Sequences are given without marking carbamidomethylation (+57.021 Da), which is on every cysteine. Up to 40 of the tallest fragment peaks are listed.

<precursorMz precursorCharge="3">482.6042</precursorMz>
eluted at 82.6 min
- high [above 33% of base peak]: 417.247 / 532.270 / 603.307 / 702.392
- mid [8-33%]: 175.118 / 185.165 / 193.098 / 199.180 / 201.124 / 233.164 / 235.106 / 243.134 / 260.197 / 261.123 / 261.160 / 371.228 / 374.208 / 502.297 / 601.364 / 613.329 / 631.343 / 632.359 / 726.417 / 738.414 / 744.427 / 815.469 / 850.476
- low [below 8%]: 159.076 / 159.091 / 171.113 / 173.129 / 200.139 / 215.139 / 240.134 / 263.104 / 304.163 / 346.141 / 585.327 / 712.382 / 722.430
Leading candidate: EKLPYLVADLER
Probability correct: 99%
Formula: C66H108N16O20
Theoretical neutral mass: 1444.7926 Da
Precursor error: -1.2 ppm
Intensity explained: 53%
Backbone bonds with an ion: 8 of 11
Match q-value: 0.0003
Observed mass: 1444.791 Da
Order taken from the database: E1-L3, P4-Y5
Fragment matches: y5 603.307, y4 532.270, y3 417.247, y1 175.118, b5 631.343, b6 744.427, b5-H2O 613.329, b6-H2O 726.417, internal LPY 374.208, b3 371.228, internal PY 261.123, y7 815.469, internal LE 243.134, internal LE-CO 215.139, y2 304.163, internal VA 171.113, b2-H2O 240.134

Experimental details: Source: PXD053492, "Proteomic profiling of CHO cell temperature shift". Biological source: Cricetulus griseus. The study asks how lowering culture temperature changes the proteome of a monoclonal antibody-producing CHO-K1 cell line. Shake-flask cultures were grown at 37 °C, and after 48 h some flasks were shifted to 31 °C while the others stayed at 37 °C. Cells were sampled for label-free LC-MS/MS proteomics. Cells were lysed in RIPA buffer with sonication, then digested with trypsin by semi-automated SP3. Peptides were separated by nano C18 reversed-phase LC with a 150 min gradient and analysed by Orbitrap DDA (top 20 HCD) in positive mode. The sample: strain: CHO-K1 (monoclonal antibody producing); material: cells; medium: SFM-II; treatment: temperature shift to 31 °C. Peptides were generated by digestion with trypsin. Measured on Orbitrap Eclipse (HCD).